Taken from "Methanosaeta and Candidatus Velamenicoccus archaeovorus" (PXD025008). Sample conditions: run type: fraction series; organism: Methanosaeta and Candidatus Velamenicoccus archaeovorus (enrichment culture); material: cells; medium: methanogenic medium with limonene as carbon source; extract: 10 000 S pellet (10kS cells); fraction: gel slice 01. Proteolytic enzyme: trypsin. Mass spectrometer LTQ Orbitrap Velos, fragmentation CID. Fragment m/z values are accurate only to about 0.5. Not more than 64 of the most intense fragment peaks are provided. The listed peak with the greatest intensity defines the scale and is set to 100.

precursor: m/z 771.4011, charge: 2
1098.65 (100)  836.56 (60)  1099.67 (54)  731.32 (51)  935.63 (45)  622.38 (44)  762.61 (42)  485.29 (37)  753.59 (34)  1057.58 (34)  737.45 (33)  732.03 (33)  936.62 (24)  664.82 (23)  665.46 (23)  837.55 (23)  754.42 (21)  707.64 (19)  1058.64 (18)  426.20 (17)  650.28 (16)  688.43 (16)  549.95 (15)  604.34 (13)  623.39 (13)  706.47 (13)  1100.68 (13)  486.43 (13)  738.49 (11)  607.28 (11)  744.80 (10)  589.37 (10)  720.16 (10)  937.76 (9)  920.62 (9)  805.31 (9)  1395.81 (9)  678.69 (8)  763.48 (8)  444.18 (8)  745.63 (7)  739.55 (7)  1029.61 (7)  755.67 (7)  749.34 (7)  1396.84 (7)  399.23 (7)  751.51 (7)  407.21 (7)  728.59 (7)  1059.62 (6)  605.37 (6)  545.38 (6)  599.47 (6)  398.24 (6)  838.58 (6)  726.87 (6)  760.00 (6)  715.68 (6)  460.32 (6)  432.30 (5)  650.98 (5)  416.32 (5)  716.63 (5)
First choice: GADTVYVVDHPQLK
Reliability: 0.99
Also possible: none
Modifications: none | Chemical formula: C69H108N18O22 | Calculated monoisotopic mass: 1540.7886 Da | Error: -0.6 ppm | Matched intensity: 64% | Bond coverage: 8 of 13 | Precursor neutral mass: 1540.788 Da | Order not shown by the fragments: G1-A2, D3-T4, P11-K14
Fragment annotation:
a5: 416.32
b5-H2O: 426.20
b5: 444.18
y4: 485.29
y4 isotope: 486.43
y9^2+: 549.95
b6-H2O: 589.37
y10^2+: 599.47
y5-H2O: 604.34
b6: 607.28
y5: 622.38
y5 isotope: 623.39
b7-H2O: 688.43
b7: 706.47
y12^2+: 707.64
y6: 737.45
y6 isotope: 738.49
parent-H2O^2+: 762.61
y7: 836.56
y7 isotope: 837.55
b9: 920.62
y8: 935.63
y8 isotope: 936.62
a10: 1029.61
b10: 1057.58
b10 isotope: 1058.64
y9: 1098.65
y9 isotope: 1099.67
b13 or y12-H2O: 1395.81